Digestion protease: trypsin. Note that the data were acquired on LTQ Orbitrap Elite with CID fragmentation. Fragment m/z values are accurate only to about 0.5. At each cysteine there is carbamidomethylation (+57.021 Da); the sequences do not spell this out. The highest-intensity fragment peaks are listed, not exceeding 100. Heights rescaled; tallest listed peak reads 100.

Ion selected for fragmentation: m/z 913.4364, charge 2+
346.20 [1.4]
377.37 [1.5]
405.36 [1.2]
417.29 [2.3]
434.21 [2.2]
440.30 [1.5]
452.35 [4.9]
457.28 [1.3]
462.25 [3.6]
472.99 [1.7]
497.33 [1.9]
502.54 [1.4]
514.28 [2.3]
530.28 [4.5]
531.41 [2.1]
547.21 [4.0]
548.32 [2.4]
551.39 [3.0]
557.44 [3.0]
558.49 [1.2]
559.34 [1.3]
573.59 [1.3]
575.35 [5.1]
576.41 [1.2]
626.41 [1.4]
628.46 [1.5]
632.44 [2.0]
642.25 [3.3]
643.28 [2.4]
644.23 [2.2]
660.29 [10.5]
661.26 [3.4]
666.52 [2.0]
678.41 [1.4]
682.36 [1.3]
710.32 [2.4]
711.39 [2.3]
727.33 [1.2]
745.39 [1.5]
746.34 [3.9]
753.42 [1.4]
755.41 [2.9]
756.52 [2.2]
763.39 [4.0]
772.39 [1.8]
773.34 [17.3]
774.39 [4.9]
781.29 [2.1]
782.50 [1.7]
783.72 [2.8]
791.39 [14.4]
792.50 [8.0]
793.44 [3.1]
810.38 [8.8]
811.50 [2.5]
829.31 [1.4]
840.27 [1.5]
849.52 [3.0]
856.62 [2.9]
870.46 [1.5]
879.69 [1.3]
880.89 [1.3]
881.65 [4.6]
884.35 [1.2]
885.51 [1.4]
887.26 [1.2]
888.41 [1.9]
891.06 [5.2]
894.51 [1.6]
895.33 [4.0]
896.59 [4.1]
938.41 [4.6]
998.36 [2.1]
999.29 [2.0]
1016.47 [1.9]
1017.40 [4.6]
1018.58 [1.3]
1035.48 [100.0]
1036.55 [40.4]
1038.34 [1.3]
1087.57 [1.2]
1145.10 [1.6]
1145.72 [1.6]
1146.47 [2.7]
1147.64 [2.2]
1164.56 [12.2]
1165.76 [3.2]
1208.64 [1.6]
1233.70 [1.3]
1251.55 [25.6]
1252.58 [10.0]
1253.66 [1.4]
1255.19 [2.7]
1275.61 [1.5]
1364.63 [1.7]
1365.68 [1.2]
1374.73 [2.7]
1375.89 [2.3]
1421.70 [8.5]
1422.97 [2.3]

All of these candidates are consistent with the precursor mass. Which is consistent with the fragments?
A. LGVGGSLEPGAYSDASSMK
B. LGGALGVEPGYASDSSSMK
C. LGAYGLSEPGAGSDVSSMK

Final answer: C, LGAYGLSEPGAGSDVSSMK.

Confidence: confident
Assigned peaks: 1035.48 y11, 1036.55 y11+i, 1251.55 y13, 773.34 b8-H2O, 791.39 b8, 1164.56 y12, 1252.58 y13+i, 810.38 y8, 1421.70 y15, 792.50 b8+i, 575.35 b6, 452.35 y4, 938.41 y10, 1017.40 y11-H2O, 763.39 a8, 462.25 b5, 557.44 b6-H2O, 551.39 y5, 1374.73 b15, 1146.47 y12-H2O, 811.50 y8+i, 1375.89 b15+i, 1147.64 y12-H2O+i, 1018.58 y11-H2O+i, 576.41 b6+i, 558.49 b6-H2O+i